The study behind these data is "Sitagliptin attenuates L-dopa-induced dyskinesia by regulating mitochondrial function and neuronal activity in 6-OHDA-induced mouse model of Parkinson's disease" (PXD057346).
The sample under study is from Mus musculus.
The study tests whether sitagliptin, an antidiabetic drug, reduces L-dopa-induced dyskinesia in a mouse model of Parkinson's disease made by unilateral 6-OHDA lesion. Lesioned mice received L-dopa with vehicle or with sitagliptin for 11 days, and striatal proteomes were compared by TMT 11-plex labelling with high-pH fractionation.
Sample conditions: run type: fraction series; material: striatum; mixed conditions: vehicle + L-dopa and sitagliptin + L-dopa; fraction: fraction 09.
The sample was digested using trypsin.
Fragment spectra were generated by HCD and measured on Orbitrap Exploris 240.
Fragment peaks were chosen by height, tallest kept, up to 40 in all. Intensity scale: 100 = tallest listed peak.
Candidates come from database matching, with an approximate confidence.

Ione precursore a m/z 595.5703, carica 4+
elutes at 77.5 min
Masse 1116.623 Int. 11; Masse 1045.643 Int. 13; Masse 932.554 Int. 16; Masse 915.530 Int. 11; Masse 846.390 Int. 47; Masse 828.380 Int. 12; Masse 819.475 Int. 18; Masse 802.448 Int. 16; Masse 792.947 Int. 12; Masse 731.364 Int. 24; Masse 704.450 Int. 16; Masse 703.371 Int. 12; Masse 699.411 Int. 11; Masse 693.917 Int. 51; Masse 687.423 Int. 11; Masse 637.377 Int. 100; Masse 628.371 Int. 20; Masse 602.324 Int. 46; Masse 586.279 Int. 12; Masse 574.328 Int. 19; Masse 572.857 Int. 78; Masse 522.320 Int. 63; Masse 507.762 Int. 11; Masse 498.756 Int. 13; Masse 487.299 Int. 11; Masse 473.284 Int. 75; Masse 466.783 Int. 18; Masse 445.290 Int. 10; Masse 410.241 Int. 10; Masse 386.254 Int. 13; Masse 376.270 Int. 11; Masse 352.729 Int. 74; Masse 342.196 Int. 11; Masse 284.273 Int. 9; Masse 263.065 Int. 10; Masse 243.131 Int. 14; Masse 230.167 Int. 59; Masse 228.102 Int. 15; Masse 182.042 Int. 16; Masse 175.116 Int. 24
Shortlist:
1) DK[+229.1629]EEDM[+15.9949]LEVLLDATK[+229.1629]R | almost certain, 99%
Mods: a TMT 6/10/11-plex tag on K2, oxidation on M6 and a TMT 6/10/11-plex tag on K15 | Formula: C96[13C]8H177N23[15N]2O35S | Intensity explained: 81% | Protein: Tenascin-R (Tnr, Q8BYI9) | Protein positions: 812-827 | Species: Mus musculus | Stretches of unproven order: D1-K2, A13-K15
Peak annotations: y1 at 175.116; intact tag at 230.167; LE internal at 243.131; DM[+15.9949] internal at 263.065; LEV internal at 342.196; y4++ at 352.729; y5++ at 410.241; a2 at 445.290; y6++ at 466.783; b2 at 473.284; K[+229.1629]E internal at 487.299; y8++ at 572.857; a3 at 574.328; b3 at 602.324; y9-H2O++ at 628.371; y9++ at 637.377; y4-NH3 at 687.423; y10++ at 693.917; a4 at 703.371; y4 at 704.450; b4 at 731.364; y5-NH3 at 802.448; y5 at 819.475; b5-H2O at 828.380; b5 at 846.390; y6-NH3 at 915.530; y6 at 932.554; y7 at 1045.643